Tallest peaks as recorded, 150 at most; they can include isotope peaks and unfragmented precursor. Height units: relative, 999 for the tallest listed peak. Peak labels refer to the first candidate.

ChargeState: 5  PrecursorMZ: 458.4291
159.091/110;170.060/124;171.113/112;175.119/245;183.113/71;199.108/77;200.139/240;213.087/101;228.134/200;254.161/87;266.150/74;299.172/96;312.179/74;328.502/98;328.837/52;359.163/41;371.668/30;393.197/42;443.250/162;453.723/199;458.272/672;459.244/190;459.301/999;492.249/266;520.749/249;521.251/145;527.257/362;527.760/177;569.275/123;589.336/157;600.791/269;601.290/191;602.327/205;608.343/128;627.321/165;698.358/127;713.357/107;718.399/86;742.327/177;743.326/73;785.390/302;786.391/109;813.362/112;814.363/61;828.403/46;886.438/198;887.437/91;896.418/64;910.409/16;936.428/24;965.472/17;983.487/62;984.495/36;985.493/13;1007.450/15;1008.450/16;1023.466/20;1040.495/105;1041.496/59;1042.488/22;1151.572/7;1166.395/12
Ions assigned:
y1 +R	175.119
y2 +H	312.179
y5 +SDL	627.321
y6 +A	698.358
y7 +S	785.390
y7++	393.197
y8 +T	886.438
y9 +P	983.487
y9++	492.249
y9+++	328.502
y11 +PA	1151.572
b2 +NL	228.134
b3 +A	299.172
b10	1040.495
b10++	520.749
b11++ +P	569.275
y9-H2O	965.472
b10-NH3	1023.466
a2	200.139
int(PT-CO)	171.113
int(PT)	199.108
int(PD)	213.087
int(PPA)	266.150
y9+++ iso1	328.837
b10++ iso1	521.251
y7 iso1	786.391
y8 iso1	887.437
y9 iso1	984.495
y9 iso2	985.493
b10 iso1	1041.496
Leading candidate: NLAPHHASPDPPAPTSASDLHR
Assignment confidence: 0.99
Next best: n/a
Modified residues: none; Molecular formula: C98H150N32O32; Calculated monoisotopic mass: 2287.1094 Da; Mass error: -0.1 ppm; Bonds covered: 11 of 21; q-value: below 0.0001; Protein: Nuclear receptor corepressor 2 (Ncor2, Q9WU42); Position in protein: 1956-1977; Protein's organism: Mus musculus; Order not shown by the fragments: N1-L2, P4-D10, P12-A13, S18-L20

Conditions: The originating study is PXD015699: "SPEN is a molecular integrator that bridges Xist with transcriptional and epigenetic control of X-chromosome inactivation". The origin of the sample is Mus musculus. Digestion: trypsin. Acquisition: HCD on Q Exactive HF-X.